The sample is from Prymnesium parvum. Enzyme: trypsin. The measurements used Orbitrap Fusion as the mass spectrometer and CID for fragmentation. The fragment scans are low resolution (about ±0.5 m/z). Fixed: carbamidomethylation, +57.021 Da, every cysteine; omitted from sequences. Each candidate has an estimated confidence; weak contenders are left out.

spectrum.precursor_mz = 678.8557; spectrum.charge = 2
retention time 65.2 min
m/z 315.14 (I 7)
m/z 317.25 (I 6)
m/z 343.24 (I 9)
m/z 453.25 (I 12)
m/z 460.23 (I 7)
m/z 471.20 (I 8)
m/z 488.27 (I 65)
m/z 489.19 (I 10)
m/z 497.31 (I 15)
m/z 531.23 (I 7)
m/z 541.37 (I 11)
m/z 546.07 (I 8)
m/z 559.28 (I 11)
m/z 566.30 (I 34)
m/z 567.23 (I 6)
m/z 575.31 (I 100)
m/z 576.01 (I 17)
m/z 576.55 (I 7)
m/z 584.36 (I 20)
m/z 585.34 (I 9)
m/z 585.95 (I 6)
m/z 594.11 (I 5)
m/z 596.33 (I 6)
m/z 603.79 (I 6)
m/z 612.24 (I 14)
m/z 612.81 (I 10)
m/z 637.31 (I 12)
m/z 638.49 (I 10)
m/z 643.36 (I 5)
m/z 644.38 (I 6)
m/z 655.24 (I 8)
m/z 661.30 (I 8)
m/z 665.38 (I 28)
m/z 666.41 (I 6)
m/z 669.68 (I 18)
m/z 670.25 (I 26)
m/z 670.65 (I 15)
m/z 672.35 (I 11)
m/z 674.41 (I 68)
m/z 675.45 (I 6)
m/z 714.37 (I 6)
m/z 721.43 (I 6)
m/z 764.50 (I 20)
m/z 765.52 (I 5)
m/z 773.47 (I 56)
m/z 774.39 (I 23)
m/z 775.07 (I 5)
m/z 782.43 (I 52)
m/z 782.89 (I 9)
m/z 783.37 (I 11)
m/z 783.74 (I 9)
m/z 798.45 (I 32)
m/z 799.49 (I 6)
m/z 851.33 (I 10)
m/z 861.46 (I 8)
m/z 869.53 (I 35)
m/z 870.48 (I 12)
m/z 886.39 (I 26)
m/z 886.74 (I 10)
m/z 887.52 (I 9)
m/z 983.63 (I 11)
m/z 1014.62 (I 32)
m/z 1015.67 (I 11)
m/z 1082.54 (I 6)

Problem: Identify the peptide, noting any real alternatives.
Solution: GEGVGALVVSPSER (very strong, 99%)

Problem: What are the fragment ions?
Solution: 315.14: a4+ | 343.24: b4+ | 453.25: b6-H2O+ | 488.27: y4+ | 489.19: y4+ isotope | 566.30: b7-H2O+ | 567.23: b7-H2O+ isotope | 575.31: y5+ | 584.36: b7+ | 585.34: b7+ isotope | 585.95: y12++ | 665.38: b8-H2O+ | 674.41: y6+ | 675.45: y6+ isotope | 764.50: b9-H2O+ | 765.52: b9-H2O+ isotope | 773.47: y7+ | 774.39: y7+ isotope | 782.43: b9+ | 869.53: b10+ | 870.48: b10+ isotope | 1014.62: y10+ | 1015.67: y10+ isotope

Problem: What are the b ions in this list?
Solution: b4, b7, b9 and b10.

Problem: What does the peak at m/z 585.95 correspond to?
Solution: The m/z 585.95 peak is y12++, meaning the last 12 residues (GVGALVVSPSER), charge 2+.